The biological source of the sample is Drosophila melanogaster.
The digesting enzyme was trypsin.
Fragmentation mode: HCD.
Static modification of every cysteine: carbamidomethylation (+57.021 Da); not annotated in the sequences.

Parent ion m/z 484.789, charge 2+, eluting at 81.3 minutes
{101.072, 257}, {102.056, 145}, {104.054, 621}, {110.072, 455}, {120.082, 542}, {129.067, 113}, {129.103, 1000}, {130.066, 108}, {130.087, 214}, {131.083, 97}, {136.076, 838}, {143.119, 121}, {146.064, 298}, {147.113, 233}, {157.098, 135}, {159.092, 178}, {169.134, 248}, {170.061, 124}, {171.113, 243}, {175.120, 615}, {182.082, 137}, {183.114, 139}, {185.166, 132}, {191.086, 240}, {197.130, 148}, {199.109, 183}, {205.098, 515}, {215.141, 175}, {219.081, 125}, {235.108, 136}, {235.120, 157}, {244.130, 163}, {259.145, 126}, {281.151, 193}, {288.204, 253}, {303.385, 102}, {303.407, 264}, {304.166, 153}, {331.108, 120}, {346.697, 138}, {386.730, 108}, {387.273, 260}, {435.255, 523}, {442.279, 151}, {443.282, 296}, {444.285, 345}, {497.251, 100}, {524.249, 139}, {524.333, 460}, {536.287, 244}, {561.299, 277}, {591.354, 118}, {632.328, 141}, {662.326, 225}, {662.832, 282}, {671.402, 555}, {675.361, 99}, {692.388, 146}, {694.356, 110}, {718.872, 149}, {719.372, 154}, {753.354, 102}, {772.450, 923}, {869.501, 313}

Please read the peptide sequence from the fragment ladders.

Precursor m/z 484.789 at 2+ works out to 967.563 Da neutral mass.

y ions: C-terminus first, starting mass water plus a proton (19.018):
y1 175.120: +156.102 = R
y2 288.204: +113.084 = L/I
y3 387.273: +99.069 = V
y4 524.333: +137.060 = H
y5 671.402: +147.069 = F
y6 772.450: +101.048 = T
y7 869.501: +97.051 = P
Step from the final y ion to the whole peptide (MH+): 99.07 = V

Spectrum assigned to VPTFHVIR (calc. 967.560 Da). These steps cannot tell L from I.

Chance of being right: 99%
Explained peaks: 110.072 [immonium H] | 120.082 [immonium F] | 169.134 [a2] | 175.120 [y1] | 197.130 [b2] | 288.204 [y2] | 386.730 [y6(2+)] | 387.273 [y3] | 435.255 [y7(2+)] | 524.333 [y4] | 671.402 [y5] | 772.450 [y6] | 869.501 [y7]